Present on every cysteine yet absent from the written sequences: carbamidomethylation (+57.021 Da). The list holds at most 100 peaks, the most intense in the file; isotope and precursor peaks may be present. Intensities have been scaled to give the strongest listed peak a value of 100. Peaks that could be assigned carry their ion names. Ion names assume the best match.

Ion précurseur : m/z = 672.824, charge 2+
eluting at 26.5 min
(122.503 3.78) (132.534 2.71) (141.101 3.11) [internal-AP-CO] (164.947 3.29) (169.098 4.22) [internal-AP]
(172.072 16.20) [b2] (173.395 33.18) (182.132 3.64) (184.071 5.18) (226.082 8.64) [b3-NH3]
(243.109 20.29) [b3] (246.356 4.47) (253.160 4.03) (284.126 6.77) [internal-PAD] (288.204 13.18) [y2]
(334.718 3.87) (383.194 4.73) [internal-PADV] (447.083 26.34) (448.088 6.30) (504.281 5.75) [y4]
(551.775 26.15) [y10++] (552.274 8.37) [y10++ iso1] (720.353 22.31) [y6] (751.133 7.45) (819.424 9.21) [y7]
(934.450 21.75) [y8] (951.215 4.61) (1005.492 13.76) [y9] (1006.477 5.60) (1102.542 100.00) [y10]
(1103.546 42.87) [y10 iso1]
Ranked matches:
1. NGAPADVTDTDLR, 99%
Modifications: none
Elemental formula: C54H89N17O23
Explained intensity: 74%
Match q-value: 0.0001
Observed mass: 1343.633 Da
Residues the ladder does not order: N1-G2, T8-D9, T10-D11, L12-R13

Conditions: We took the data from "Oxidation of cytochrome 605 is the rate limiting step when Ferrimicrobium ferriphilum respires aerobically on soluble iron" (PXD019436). Source species: Ferrimicrobium acidiphilum DSM 19497. Conditions of this sample: run type: fraction series; strain: DSM 19497; material: cells; fraction: basic reverse phase fraction 02. Digestion protease: trypsin. The instrument in this experiment was Orbitrap Fusion; ions were fragmented by HCD.